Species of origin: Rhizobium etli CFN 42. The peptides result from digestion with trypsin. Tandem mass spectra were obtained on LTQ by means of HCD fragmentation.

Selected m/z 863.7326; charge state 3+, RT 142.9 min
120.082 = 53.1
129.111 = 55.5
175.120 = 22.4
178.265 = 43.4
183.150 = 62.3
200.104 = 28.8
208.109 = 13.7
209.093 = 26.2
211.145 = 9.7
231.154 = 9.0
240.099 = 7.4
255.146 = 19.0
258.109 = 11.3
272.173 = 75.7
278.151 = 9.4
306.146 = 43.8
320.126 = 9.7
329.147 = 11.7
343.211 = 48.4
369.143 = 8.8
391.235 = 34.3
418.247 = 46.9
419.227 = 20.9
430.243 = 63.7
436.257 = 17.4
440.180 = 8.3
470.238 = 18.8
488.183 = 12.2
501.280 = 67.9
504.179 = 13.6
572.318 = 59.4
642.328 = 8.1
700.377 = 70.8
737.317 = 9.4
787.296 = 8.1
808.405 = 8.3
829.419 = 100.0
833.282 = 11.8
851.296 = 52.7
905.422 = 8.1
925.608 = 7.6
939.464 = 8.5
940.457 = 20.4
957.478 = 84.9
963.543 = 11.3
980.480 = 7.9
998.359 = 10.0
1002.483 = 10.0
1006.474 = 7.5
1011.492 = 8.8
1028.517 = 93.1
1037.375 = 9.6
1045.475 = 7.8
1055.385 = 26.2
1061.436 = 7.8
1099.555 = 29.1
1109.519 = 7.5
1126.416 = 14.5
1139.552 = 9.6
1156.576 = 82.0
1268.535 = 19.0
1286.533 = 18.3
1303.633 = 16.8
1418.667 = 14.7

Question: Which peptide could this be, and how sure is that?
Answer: QPPLPSGMDTM[+15.9949]DFGAAQEQAASAPR
Probability: 0.85
Alternatives: QPPLPSGM[+15.9949]DTMDFGAAQEQAASAPR 0.10
Positional isomers that this scan does not fully resolve.

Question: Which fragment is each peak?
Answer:
m/z 175.120: y1 +R
m/z 272.173: y2 +P
m/z 343.211: y3 +A
m/z 430.243: y4 +S
m/z 501.280: y5 +A
m/z 572.318: y6 +A
m/z 700.377: y7 +Q
m/z 829.419: y8 +E
m/z 957.478: y9 +Q
m/z 1028.517: y10 +A
m/z 1099.555: y11 +A
m/z 1156.576: y12 +G
m/z 1303.633: y13 +F
m/z 1418.667: y14 +D
m/z 436.257: b4
m/z 808.405: b8
m/z 255.146: y2-NH3
m/z 278.151: y6-NH3 2+
m/z 939.464: y9-H2O
m/z 940.457: y9-NH3
m/z 470.238: y9-H2O 2+
m/z 1011.492: y10-NH3
m/z 1139.552: y12-NH3
m/z 208.109: b2-H2O
m/z 209.093: b2-NH3
m/z 306.146: b3-NH3
m/z 418.247: b4-H2O
m/z 419.227: b4-NH3
m/z 905.422: b9-H2O
m/z 1006.474: b10-H2O
m/z 1268.535: b12-H2O
m/z 183.150: internal-PL-CO
m/z 200.104: internal-AQ
m/z 211.145: internal-PL
m/z 240.099: internal-QE-H2O
m/z 258.109: internal-QE
m/z 320.126: internal-DFG
m/z 329.147: internal-AQE
m/z 488.183: internal-PSGMD
m/z 120.082: imm(F)

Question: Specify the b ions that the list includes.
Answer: b4 and b8.

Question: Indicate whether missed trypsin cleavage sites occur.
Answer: None.

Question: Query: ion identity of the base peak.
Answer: m/z 829.419 is due to y8, that is, the last 8 residues (EQAASAPR), charge 1+.

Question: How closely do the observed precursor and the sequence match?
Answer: The deviation from the calculated m/z of 863.7285 is +4.8 ppm.